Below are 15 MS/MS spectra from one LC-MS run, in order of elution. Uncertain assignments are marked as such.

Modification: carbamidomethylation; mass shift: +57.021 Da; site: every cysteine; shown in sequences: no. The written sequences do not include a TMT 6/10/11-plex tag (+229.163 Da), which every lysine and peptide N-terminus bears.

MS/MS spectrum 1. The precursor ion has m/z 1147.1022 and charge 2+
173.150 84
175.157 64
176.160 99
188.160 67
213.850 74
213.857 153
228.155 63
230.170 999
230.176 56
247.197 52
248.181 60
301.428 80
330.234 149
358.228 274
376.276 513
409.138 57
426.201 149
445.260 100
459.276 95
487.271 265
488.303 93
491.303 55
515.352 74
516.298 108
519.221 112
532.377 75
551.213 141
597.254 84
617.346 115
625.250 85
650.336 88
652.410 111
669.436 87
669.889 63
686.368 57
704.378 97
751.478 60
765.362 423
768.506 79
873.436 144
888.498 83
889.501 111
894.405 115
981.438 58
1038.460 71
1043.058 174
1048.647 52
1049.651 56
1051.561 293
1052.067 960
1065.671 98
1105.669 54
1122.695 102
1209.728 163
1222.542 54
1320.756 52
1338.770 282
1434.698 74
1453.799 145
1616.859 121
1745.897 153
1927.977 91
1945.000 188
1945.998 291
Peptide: TNATSPGVNSSASPQATDK selected as M+2
P(correct): 90%
Close rivals: none in contention
Taxon: Mus musculus
Fragment matches:
230.170: cleaved tag
376.276: y1
617.346: b4
889.501: y6 13C
516.298: b3
445.260: b2
704.378: b5
488.303: a3
888.498: y6
686.368: b5-H2O
491.303: y2

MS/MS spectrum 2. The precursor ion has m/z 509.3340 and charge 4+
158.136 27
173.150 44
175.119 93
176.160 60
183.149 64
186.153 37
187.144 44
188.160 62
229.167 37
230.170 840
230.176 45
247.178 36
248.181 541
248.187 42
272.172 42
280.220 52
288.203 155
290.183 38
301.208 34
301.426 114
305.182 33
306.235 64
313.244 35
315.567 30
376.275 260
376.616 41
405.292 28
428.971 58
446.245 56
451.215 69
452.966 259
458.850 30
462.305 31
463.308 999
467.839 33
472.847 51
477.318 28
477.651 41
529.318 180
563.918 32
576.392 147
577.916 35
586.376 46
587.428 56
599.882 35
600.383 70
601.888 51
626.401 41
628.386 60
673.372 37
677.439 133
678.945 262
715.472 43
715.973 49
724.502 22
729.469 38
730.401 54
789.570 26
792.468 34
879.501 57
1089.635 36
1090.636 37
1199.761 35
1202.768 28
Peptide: KKPISDTISK selected as M+1
P(correct): 99%
Close rivals: none in contention
Taxon: Mus musculus
Fragment matches:
463.308: y2
230.170: cleaved tag
678.945: b6++
376.275: y1
452.966: b6+++
576.392: y3
677.439: y4
879.501: y6
587.428: b1
472.847: b2++
729.469: b7++
1090.636: y8 13C
1089.635: y8
577.916: b4++
792.468: y5
315.567: b2+++

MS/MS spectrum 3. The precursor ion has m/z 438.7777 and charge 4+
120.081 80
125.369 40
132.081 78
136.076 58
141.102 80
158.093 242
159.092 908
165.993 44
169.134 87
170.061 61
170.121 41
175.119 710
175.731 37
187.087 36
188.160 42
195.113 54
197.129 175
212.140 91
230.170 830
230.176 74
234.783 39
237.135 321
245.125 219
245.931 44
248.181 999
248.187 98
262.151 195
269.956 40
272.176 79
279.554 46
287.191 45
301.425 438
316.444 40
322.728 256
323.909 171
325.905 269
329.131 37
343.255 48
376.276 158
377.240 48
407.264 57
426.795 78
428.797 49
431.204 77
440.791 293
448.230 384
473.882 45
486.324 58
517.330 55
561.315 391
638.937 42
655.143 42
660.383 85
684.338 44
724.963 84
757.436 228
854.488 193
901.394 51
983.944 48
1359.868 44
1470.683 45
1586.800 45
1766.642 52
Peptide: GKPRPPVLWSR selected as M+1
P(correct): 99%
Close rivals: none in contention
Taxon: Mus musculus
Fragment matches:
159.092: Imm-W
230.170: cleaved tag
175.119: y1
561.315: y4
448.230: y3
440.791: b4-NH3++
322.728: b2++
158.093: y1-NH3
757.436: y6
245.125: y2-NH3
262.151: y2
854.488: y7
197.129: internal PV
169.134: internal PV-CO
660.383: y5
431.204: y3-NH3
407.264: internal PPVL
195.113: internal PP
287.191: b1

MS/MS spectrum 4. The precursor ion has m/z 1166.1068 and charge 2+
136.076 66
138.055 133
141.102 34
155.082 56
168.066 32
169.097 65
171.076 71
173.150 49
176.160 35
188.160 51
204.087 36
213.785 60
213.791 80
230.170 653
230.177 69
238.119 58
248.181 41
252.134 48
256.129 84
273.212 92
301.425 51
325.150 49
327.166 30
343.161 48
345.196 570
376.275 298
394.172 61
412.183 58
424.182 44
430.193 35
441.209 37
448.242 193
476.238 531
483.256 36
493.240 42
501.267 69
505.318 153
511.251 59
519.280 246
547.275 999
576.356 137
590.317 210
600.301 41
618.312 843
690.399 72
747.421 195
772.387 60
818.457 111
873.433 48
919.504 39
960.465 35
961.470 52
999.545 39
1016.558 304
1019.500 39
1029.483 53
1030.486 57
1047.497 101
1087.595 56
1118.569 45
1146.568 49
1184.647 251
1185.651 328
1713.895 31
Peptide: DMAAPGTSSVPAPTAGNAEK selected as M+1
P(correct): 99%
Close rivals: none in contention
Taxon: Mus musculus
Fragment matches:
547.275: b3
618.312: b4
230.170: cleaved tag
345.196: b1
476.238: b2
1185.651: y10 13C
1016.558: y8
376.275: y1
1184.647: y10
519.280: a3
590.317: a4
747.421: y5
448.242: a2
505.318: y2
576.356: y3
818.457: y6
1047.497: b9
256.129: internal PGT
690.399: y4
169.097: internal AP
772.387: b6
238.119: internal PGT-H2O
1030.486: b9-H2O 13C
155.082: internal PG
1087.595: y9
1029.483: b9-H2O
961.470: b8 13C
1146.568: b10
343.161: internal PGTS
873.433: b7
1118.569: a10
600.301: b4-H2O
1019.500: a9
919.504: y7
441.209: internal PTAGN
430.193: internal PGTSS
960.465: b8
141.102: internal AP-CO
327.166: internal APGT

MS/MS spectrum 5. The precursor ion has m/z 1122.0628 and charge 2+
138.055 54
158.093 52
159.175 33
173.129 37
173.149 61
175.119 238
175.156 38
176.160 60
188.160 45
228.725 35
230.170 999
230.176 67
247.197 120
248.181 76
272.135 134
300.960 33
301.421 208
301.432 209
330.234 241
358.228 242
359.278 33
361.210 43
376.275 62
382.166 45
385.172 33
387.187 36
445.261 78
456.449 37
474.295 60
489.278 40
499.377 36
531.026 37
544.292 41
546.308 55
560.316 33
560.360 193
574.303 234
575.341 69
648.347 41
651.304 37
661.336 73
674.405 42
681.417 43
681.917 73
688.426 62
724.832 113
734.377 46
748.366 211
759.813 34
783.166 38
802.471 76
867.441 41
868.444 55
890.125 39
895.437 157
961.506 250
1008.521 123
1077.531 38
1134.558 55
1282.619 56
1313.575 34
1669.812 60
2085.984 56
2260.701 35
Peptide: QSESSFITGDINSSASLNR selected as M+1
P(correct): 95%
Close rivals: QSESSFITGDIN(+0.98)SSASLNR (prob. 5%)
The 1 Da shift has two readings: isotope or deamidation.
Taxon: Mus musculus
Fragment matches for the first candidate:
230.170: cleaved tag
961.506: y9
358.228: b1
330.234: a1
175.119: y1
574.303: b3
748.366: b5
895.437: b6
272.135: y2-NH3
1008.521: b7
445.261: b2
661.336: b4
546.308: a3
868.444: a6 13C
158.093: y1-NH3
734.377: y7
867.441: a6
489.278: y4
387.187: internal ITGD
560.316: y5

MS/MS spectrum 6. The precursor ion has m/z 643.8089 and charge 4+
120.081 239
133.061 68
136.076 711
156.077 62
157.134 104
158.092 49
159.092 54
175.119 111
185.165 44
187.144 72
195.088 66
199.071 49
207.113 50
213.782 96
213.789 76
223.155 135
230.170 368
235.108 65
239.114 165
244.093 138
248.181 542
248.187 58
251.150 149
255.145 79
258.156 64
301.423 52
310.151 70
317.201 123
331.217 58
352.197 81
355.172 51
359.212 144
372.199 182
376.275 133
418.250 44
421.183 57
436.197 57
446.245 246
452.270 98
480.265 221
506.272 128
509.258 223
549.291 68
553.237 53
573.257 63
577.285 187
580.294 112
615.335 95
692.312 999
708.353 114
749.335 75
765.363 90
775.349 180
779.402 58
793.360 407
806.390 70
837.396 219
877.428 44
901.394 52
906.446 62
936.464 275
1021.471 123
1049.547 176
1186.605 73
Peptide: ESMDTIDQATHLVEQAHNM(+15.99)R selected as M+1
P(correct): 95%
Close rivals: none in contention
Taxon: Mus musculus
Fragment matches:
692.312: b4
793.360: b5
230.170: cleaved tag
936.464: y8-CH4SO
446.245: b2
509.258: y4-CH4SO
837.396: y7-CH4SO
577.285: b3
372.199: y3-CH4SO
775.349: b5-H2O
1049.547: y9-CH4SO
359.212: b1
1021.471: b7
708.353: y6-CH4SO
580.294: y5-CH4SO
175.119: y1
765.363: a5
352.197: internal THL
1186.605: y10-CH4SO
310.151: internal ATH
549.291: a3
258.156: y2-CH4SO
573.257: y4
906.446: b6
331.217: a1
436.197: y3
901.394: y7
158.092: y1-NH3
418.250: a2

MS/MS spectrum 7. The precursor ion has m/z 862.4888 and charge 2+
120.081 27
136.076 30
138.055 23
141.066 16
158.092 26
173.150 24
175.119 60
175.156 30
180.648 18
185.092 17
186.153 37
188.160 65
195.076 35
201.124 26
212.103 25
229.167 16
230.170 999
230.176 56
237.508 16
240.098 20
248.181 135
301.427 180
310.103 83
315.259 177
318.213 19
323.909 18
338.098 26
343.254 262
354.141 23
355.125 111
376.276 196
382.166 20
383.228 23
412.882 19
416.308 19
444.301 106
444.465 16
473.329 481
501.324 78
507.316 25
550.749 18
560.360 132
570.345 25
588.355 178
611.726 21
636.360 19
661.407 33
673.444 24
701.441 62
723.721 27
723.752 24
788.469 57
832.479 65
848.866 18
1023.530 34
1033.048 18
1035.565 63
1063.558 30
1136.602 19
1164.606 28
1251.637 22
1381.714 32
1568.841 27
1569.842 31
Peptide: LTGSLSGW(+31.99)TSPK
P(correct): 90%
Close rivals: none in contention
Taxon: Mus musculus
Fragment matches:
230.170: cleaved tag
473.329: y2
343.254: b1
376.276: y1
588.355: b4
315.259: a1
560.360: y3
444.301: b2
501.324: b3
1035.565: a8
701.441: b5
788.469: b6
1023.530: y7
661.407: y4
1381.714: y11
1063.558: b8
1164.606: b9
201.124: internal SL
570.345: b4-H2O
673.444: a5
1251.637: b10
416.308: a2
185.092: internal SP

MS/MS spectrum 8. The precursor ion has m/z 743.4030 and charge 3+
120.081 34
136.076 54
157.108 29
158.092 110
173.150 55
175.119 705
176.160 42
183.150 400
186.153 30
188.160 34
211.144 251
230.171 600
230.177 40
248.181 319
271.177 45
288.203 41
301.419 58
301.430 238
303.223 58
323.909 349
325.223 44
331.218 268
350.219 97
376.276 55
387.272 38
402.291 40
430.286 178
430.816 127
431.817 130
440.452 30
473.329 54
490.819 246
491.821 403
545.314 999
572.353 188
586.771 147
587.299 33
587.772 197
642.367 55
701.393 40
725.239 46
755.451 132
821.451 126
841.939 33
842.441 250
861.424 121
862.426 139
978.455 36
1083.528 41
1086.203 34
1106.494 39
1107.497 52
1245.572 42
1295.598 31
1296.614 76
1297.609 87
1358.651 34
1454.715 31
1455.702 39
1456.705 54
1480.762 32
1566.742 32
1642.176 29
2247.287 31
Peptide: TVDPLPLREDCEANVLR selected as M+2
P(correct): 99%
Close rivals: none in contention
Taxon: Mus musculus
Fragment matches:
545.314: b3
175.119: y1
230.171: cleaved tag
331.218: b1
572.353: y5
430.286: b2
862.426: y7 13C
755.451: b5
861.424: y7
158.092: y1-NH3
303.223: a1
642.367: b4
271.177: y2-NH3
288.203: y2
402.291: a2
701.393: y6
387.272: y3
1454.715: y12-NH3
157.108: y1-H2O

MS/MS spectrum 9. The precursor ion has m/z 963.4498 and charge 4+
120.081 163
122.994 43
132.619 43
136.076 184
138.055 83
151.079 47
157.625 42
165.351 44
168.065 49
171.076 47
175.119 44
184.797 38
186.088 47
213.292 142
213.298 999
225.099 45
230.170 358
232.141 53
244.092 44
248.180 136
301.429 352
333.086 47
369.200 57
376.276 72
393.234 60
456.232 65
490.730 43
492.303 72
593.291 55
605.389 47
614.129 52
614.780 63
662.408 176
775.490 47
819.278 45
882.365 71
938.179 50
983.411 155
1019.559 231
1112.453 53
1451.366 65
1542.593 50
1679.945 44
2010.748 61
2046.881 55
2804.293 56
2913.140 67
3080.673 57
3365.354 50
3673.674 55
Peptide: YVIGLEDHVGSNDQVFTYN(+0.98)GANLETCEHSHGR selected as M+2
P(correct): 50%
Close rivals: YVIGLEDHVGSN(+0.98)DQVFTYNGANLETCEHSHGR selected as M+2 (prob. 20%); YVIGLEDHVGSNDQVFTYNGAN(+0.98)LETCEHSHGR selected as M+2 (prob. 10%); YVIGLEDHVGSNDQ(+0.98)VFTYNGANLETCEHSHGR selected as M+2 (prob. 5%)
Fragment matches for the first candidate:
230.170: cleaved tag
1019.559: b7
136.076: Imm-Y
662.408: b4
120.081: Imm-F
983.411: y8
492.303: b2
882.365: y7
456.232: y4
393.234: b1
369.200: y3
593.291: y5
232.141: y2
1112.453: y9
775.490: b5
605.389: b3
244.092: internal N(+0.98)GA
175.119: y1

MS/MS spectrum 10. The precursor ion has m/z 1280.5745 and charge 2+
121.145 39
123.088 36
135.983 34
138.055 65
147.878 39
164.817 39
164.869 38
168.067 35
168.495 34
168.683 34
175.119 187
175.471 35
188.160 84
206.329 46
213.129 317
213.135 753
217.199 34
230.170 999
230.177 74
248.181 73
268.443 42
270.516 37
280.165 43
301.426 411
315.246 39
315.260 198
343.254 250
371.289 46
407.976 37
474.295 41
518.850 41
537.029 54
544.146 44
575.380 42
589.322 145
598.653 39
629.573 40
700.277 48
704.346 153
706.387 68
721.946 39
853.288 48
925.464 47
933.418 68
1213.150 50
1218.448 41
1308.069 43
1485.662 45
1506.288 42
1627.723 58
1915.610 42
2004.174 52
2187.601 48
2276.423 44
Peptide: LMDDNDSENNQESMPSLSFR selected as M+2
P(correct): 85%
Close rivals: none in contention
Taxon: Mus musculus
Fragment matches:
230.170: cleaved tag
343.254: b1
315.260: a1
175.119: y1
704.346: b4
589.322: b3
933.418: b6
706.387: y6
474.295: b2

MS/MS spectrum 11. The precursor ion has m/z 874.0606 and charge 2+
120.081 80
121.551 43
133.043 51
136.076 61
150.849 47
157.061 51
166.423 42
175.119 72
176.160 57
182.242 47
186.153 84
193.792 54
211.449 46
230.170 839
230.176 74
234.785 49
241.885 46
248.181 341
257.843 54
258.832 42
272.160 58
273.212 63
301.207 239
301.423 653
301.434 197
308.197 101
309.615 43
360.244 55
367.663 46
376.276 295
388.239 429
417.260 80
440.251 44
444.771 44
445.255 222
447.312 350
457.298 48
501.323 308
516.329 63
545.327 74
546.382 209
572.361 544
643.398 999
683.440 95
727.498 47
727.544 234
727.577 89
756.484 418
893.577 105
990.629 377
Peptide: ASLAALPPLHVAK selected as M+1
P(correct): 99%
Close rivals: none in contention
Taxon: Mus musculus
Fragment matches:
643.398: b5
230.170: cleaved tag
572.361: b4
388.239: b2
756.484: b6
990.629: y7
447.312: y2
501.323: b3
376.276: y1
301.207: b1
445.255: internal PPLH
546.382: y3
893.577: y6
308.197: internal LPP
683.440: y4
273.212: a1
272.160: internal SLA
360.244: a2

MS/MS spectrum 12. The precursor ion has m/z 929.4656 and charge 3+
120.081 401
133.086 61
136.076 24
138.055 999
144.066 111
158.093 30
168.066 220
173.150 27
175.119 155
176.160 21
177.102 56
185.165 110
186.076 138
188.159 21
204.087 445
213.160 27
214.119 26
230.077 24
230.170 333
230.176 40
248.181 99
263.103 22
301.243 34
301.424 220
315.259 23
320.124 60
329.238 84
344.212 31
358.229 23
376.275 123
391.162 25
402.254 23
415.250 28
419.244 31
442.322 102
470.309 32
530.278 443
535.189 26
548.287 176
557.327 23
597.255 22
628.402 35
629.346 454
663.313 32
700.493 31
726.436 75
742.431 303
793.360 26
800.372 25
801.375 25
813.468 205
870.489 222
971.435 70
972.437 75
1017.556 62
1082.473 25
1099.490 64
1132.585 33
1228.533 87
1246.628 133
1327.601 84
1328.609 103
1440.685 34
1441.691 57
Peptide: NADVIAGFDGGVIVEQGNHDELMR selected as M+1
P(correct): 99%
Close rivals: none in contention
Fragment matches:
629.346: b4
530.278: b3
120.081: Imm-F
230.170: cleaved tag
742.431: b5
870.489: b7
813.468: b6
548.287: y4
175.119: y1
1246.628: b11
185.165: internal VI-CO
1328.609: y11 13C
1228.533: y10
1327.601: y11
972.437: y8 13C
971.435: y8
1099.490: y9
1017.556: b8
320.124: internal GFD
1441.691: y12 13C
1440.685: y12
1132.585: b9
663.313: y5
419.244: y3
344.212: b1
158.093: y1-NH3
415.250: b2
213.160: internal VI
214.119: internal GGV
801.375: y6 13C
800.372: y6
1082.473: y9-NH3
391.162: internal AGFD
230.077: internal DGG
263.103: internal FD

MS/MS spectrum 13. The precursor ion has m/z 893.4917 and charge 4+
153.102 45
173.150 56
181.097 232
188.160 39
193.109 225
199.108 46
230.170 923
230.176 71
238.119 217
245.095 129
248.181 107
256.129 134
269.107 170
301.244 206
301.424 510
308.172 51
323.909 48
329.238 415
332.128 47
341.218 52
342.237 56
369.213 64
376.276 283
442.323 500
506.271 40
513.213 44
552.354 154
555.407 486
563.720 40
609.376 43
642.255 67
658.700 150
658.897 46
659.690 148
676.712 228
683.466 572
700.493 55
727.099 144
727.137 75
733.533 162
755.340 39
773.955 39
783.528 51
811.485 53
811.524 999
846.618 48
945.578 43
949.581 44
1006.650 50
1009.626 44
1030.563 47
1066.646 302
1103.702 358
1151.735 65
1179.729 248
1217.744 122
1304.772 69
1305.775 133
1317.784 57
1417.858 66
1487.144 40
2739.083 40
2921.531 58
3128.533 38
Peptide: VIIQQPTGLHMPM(+15.99)SMNELSNPCLKK selected as M+1
P(correct): 35%
Close rivals: VIIQQPTGLHMPMSM(+15.99)NELSNPCLKK selected as M+1 (prob. 30%); VIIQQPTGLHM(+15.99)PMSMNELSNPCLKK selected as M+1 (prob. 25%); VIIQQPTGLHMP(+15.99)MSMNELSNPCLKK selected as M+1 (prob. 10%)
These differ only in where the modification sits.
Fragment matches for the first candidate:
811.524: b5
230.170: cleaved tag
683.466: b4
442.323: b2
555.407: b3
329.238: b1
1103.702: y5
1066.646: b8
376.276: y1
1179.729: b9
181.097: internal PT-H2O
238.119: internal PTG-H2O
301.244: a1
269.107: internal HM
733.533: y2
552.354: y5++
256.129: internal PTG
1305.775: y7 13C
245.095: internal PM(+15.99)
1217.744: y6
1304.772: y7
1417.858: y8
1151.735: a9
369.213: internal PTGL
783.528: a5
308.172: internal GLH
1006.650: y4
846.618: y3
332.128: internal PM(+15.99)S
199.108: internal PT
658.897: b10++
1009.626: b7
609.376: y6++
506.271: internal PTGLH
773.955: y9++

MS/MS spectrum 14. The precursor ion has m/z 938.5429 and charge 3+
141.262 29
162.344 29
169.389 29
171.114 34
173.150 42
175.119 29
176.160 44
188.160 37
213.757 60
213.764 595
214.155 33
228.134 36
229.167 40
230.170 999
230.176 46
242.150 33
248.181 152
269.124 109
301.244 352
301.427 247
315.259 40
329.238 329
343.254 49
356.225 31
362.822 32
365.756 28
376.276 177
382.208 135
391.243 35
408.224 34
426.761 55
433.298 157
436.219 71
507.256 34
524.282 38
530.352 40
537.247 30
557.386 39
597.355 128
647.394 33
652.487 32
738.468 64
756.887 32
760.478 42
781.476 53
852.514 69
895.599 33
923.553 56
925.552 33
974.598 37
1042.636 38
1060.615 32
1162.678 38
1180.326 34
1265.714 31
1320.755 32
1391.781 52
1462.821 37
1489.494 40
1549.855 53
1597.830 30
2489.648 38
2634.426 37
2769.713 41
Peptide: VPGNLAAAVQLSAASATSSASPVRK selected as M+2
P(correct): 85%
Close rivals: none in contention
Taxon: Mus musculus
Fragment matches:
230.170: cleaved tag
301.244: a1
329.238: b1
376.276: y1
382.208: internal PGNL
597.355: b4
269.124: internal PGN
852.514: b7
923.553: b8
781.476: b6
524.282: internal PGNLAA
242.150: internal AAV

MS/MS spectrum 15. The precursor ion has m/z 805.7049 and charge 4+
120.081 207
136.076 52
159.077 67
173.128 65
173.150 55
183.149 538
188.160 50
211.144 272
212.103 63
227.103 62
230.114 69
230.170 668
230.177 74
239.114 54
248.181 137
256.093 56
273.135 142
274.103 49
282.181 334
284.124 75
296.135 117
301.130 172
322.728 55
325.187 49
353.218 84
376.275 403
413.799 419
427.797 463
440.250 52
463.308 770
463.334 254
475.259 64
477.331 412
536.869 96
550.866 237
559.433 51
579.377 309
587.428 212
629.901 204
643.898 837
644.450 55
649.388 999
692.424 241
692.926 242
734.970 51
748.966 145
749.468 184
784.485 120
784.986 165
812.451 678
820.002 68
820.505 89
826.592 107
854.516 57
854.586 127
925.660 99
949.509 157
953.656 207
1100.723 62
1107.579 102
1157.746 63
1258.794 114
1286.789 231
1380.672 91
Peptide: KGPLVFGEPIAASLGTDGTHYWSK selected as M+1
P(correct): 99%
Close rivals: none in contention
Taxon: Mus musculus
Fragment matches:
649.388: y3
643.898: b8++
463.308: y2
812.451: y4
230.170: cleaved tag
183.149: internal PL-CO
427.797: b4++
477.331: b5++
376.275: y1
282.181: internal PIA
579.377: b7++
211.144: internal PL
692.926: b9++ 13C
692.424: b9++
550.866: b6++
1286.789: b8
587.428: b1
120.081: Imm-F
953.656: b5
749.468: b10++ 13C
301.130: internal HY
784.986: b11++ 13C
949.509: y5
748.966: b10++
273.135: internal HY-CO
854.586: b4
784.485: b11++
296.135: internal GTH
1258.794: a8
826.592: a4
1107.579: y7
925.660: a5
1380.672: y10
820.505: b12++ 13C
353.218: internal PIAA
284.124: internal GEP
230.114: internal AAS
820.002: b12++
159.077: internal AS
475.259: y5++
212.103: internal AAS-H2O
1157.746: b7
227.103: internal EP
1100.723: b6
854.516: b13-H2O++
256.093: internal GTD-H2O
322.728: b2++
644.450: b2
239.114: internal TH
440.250: internal PIAAS
136.076: Imm-Y
559.433: a1
274.103: internal GTD

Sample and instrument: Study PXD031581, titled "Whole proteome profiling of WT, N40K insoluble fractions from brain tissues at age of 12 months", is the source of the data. The sample originates from Mus musculus. Experimental condition: run type: fraction series; material: hippocampus; time: 12 months of age; extract: RIPA-insoluble fraction (8 M urea, 2% SDS); tmt mix: wild type and N40K transgenic; fraction: 33. enzyme=trypsin. Run on Q Exactive HF, fragmented with HCD.